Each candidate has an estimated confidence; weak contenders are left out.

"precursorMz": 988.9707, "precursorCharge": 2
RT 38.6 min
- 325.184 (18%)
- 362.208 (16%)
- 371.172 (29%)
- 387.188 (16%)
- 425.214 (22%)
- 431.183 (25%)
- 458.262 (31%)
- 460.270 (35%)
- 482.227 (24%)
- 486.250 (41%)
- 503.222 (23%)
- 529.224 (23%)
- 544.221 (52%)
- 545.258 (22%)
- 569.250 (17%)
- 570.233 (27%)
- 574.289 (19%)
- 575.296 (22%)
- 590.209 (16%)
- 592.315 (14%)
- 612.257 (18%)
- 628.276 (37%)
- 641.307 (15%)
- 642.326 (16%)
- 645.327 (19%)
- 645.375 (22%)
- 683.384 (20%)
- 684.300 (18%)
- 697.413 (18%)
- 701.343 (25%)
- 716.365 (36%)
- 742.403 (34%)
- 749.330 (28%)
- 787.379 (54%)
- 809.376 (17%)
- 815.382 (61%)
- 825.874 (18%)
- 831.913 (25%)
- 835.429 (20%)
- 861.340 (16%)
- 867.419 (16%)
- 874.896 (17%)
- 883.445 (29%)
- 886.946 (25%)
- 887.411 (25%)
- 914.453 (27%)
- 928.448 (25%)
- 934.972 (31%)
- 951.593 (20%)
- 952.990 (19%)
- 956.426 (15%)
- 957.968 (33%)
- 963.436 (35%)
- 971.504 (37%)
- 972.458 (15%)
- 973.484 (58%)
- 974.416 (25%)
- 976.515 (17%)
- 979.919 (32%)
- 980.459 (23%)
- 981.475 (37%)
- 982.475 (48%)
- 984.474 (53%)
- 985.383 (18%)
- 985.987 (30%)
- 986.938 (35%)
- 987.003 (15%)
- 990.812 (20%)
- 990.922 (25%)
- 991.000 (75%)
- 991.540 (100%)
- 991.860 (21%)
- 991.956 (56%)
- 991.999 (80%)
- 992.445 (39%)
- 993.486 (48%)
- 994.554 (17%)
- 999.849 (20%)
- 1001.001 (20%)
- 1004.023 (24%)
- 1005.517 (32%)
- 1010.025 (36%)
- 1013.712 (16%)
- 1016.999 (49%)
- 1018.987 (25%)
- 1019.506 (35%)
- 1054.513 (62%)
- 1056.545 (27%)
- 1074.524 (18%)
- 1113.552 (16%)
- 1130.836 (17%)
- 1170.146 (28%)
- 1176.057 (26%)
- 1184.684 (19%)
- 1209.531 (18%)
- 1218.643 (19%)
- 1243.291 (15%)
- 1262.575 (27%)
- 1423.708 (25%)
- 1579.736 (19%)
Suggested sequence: LPTEAEWEYAAAADVGQR (90%)
PTMs: none
Molecular formula: C87H129N23O30
Monoisotopic mass: 1975.9276 Da
Explained intensity: 6%
Bond coverage: 5 of 17
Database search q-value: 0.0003
Neutral mass: 1975.927 Da
Residues whose order the peaks leave open: L1-E6, W7-E8, Y9-A11, D14-R18
Marked peaks:
y5 574.289
b6 641.307
y6 645.327
y7 716.365
b7-H2O 809.376
y16-H2O^2 874.896
b8 956.426
parent-NH3^2 980.459

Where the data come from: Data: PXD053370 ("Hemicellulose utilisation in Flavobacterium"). The sample is from Flavobacterium sp. F52. Conditions of this sample: strain: DSM2064 (UW101); material: whole cells; medium: minimal A medium with xyloglucan. Protease used: trypsin. The experiment used Orbitrap Fusion as its mass spectrometer.